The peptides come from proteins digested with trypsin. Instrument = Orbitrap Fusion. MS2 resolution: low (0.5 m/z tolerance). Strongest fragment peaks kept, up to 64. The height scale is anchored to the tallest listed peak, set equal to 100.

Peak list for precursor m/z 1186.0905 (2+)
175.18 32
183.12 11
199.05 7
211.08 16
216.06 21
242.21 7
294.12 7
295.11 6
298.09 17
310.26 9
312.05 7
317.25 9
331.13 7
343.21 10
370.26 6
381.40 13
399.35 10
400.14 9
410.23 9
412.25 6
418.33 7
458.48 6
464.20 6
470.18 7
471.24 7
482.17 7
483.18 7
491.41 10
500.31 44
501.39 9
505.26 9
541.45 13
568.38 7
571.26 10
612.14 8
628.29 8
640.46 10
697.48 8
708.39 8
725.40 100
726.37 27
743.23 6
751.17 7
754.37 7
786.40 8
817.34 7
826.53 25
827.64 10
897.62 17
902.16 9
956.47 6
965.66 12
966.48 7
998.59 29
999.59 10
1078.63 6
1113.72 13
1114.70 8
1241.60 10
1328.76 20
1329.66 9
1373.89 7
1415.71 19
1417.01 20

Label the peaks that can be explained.
175.18: y1 +R
500.31: y4 +PLD
571.26: y5 +A
628.29: y6 +G
725.40: y7 +P
826.53: y8 +T
897.62: y9 +A
998.59: y10 +T
1113.72: y11 +D
1241.60: y12 +Q
1328.76: y13 +S
1415.71: y14 +S
1078.63: y22(2+)
216.06: b2 +SQ
317.25: b3 +T
786.40: b8
956.47: b10 +AV
1373.89: b14
199.05: b2-NH3
697.48: b7-H2O
501.39: y4 M+1
726.37: y7 M+1
827.64: y8 M+1
999.59: y10 M+1
1114.70: y11 M+1
1329.66: y13 M+1

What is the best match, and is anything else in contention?
1. SQTPLSTAAVSSQDTATPGAPLDR	0.99

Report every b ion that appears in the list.
b2, b3, b8, b10 and b14.